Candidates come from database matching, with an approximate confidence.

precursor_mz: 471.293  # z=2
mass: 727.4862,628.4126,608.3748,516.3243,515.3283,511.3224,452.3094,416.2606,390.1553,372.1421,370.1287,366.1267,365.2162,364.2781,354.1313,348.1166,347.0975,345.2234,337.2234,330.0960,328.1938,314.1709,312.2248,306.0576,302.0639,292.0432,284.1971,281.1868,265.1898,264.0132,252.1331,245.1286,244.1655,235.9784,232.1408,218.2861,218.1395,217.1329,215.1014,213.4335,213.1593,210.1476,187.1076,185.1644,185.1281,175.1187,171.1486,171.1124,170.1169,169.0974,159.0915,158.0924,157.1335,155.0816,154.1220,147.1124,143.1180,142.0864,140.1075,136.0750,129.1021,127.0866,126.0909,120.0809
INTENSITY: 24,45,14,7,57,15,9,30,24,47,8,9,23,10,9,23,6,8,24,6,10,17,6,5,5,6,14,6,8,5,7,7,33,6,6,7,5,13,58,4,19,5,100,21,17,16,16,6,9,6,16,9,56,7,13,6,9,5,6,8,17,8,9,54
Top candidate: DVVLVAIGR, probability 99%
Mods: none
Elemental formula: C42H76N12O12
Cleavages seen: 7 of 8
Fragment matches: 158.0924 (y1-17) | 175.1187 (y1) | 187.1076 (a2) | 215.1014 (b2) | 232.1408 (y2) | 284.1971 (internal LVA) | 312.2248 (internal VVL) | 314.1709 (b3) | 328.1938 (y3-17) | 345.2234 (y3) | 416.2606 (y4) | 515.3283 (y5) | 628.4126 (y6) | 727.4862 (y7)

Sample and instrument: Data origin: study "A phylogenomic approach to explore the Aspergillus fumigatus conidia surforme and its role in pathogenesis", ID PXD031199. The sample: material: conidial surface peptides (trypsin shaving); medium: potato dextrose agar. The peptides come from proteins digested with trypsin. Instrument of acquisition: Q Exactive HF.